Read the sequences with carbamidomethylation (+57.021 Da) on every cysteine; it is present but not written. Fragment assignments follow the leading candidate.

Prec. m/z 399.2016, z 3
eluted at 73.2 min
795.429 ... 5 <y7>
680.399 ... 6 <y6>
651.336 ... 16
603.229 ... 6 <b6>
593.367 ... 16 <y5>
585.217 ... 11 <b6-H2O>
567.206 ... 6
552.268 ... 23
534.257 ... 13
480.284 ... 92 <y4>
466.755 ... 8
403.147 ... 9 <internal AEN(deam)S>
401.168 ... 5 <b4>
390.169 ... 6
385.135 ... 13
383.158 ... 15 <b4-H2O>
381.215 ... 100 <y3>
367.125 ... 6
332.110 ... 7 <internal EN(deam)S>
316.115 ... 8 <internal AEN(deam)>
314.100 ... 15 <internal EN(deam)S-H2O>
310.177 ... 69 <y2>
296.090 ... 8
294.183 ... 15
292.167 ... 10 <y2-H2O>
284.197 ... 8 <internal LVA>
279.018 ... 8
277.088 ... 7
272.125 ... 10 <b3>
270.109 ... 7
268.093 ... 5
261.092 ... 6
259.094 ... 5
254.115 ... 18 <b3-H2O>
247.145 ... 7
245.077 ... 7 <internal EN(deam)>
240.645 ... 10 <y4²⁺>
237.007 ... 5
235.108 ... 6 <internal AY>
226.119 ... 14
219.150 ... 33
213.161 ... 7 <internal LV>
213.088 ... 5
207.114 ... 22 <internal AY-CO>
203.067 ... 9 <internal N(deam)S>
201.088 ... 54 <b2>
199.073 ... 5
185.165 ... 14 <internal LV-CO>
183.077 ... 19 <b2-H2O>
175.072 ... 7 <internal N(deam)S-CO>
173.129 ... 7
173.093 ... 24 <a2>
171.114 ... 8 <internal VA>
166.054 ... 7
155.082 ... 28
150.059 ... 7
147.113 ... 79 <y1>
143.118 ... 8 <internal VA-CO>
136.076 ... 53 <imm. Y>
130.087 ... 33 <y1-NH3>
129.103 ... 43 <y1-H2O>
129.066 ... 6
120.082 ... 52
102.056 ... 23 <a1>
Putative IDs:
  EAAEN(deam)SLVAYK (near certain)
Calculated mass: 1194.5768 Da
Explained intensity: 72%
Neutral mass: 1194.583 Da
Residues whose order the peaks leave open: E1-A2

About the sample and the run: The material is from Homo sapiens. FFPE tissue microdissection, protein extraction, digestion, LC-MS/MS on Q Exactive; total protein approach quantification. Conditions of this sample: material: colorectal tissue, microdissected cells (FFPE); clinical group: adenoma. Proteins were cut into peptides with trypsin. MS/MS fragmentation: HCD.